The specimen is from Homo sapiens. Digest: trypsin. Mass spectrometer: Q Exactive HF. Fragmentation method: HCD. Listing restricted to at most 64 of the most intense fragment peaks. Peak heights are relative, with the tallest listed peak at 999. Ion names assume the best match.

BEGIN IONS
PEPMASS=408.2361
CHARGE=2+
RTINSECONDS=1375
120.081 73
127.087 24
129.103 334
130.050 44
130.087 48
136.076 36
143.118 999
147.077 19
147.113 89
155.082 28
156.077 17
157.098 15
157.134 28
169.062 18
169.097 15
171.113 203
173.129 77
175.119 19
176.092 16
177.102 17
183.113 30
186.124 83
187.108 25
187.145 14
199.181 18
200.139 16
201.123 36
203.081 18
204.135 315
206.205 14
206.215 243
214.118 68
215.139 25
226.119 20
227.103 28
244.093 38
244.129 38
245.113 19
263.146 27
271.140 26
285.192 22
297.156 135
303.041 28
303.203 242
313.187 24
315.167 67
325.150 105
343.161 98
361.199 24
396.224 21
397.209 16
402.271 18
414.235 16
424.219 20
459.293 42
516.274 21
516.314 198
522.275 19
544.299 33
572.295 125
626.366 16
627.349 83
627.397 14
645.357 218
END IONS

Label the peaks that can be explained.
{"147.113": "y1+ +K", "204.135": "y2+ +G", "303.203": "y3+ +V", "402.271": "y4+ +V", "459.293": "y5+ +G", "516.314": "y6+ +G", "645.357": "y7+ +E", "171.113": "b2+ +GL", "129.103": "y1-H2O+", "130.087": "y1-NH3+", "186.124": "y2-H2O+", "187.108": "y2-NH3+", "285.192": "y3-H2O+", "627.349": "y7-H2O+", "143.118": "a2+", "157.098": "int(GV)", "214.118": "int(GGV)", "244.093": "int(EGG)", "313.187": "int(GGVV)", "343.161": "int(EGGV)"}

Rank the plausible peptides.
GLEGGVVGK (confidence 99%)

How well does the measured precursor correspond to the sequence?
Calculated m/z: 408.2347; error: +3.4 ppm.

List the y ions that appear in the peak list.
y1, y2, y3, y4, y5, y6 and y7.

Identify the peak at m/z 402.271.
mz=402.271; ion=y4+; description=the last 4 residues (VVGK), charge 1+